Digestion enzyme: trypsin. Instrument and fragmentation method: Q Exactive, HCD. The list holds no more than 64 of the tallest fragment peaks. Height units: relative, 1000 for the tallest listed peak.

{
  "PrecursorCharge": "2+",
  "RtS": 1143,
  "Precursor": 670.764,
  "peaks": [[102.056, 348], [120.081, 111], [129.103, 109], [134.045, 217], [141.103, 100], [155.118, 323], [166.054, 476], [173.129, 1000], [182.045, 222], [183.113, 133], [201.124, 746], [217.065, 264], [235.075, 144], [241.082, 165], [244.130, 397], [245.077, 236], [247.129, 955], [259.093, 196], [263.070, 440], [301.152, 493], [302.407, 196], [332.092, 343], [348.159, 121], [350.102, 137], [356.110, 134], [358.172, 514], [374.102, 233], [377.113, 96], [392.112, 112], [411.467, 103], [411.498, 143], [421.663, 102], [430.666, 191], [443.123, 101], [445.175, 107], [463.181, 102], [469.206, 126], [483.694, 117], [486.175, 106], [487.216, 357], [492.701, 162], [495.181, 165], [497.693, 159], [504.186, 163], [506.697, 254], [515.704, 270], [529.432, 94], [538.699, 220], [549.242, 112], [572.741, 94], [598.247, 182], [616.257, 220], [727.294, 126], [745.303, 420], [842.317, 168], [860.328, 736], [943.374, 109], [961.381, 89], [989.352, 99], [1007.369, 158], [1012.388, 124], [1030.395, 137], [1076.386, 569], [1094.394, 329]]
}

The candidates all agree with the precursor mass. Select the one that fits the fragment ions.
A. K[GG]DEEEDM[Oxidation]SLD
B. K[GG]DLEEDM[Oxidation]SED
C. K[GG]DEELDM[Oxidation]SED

K[GG]DEEEDM[Oxidation]SLD (A). Number of matched b and y ions: 11 for A, 2 for B and 4 for C.

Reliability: 99%
Peak identities:
mz,ion
102.056,imm(E)
134.045,y1
247.129,y2
332.092,internal DM[Oxidation]S-18
348.159,internal M[Oxidation]SL
350.102,internal DM[Oxidation]S
358.172,b2
374.102,internal EDM[Oxidation]-18
392.112,internal EDM[Oxidation]
421.663,b6-18(2+)
430.666,b6(2+)
463.181,y4-18
469.206,b3-18
487.216,b3
495.181,b7-18(2+)
504.186,b7(2+)
538.699,b8-18(2+)
598.247,b4-18
616.257,b4
727.294,b5-18
745.303,b5
842.317,b6-18
860.328,b6
989.352,b7-18
1007.369,b7
1030.395,b8-64
1076.386,b8-18
1094.394,b8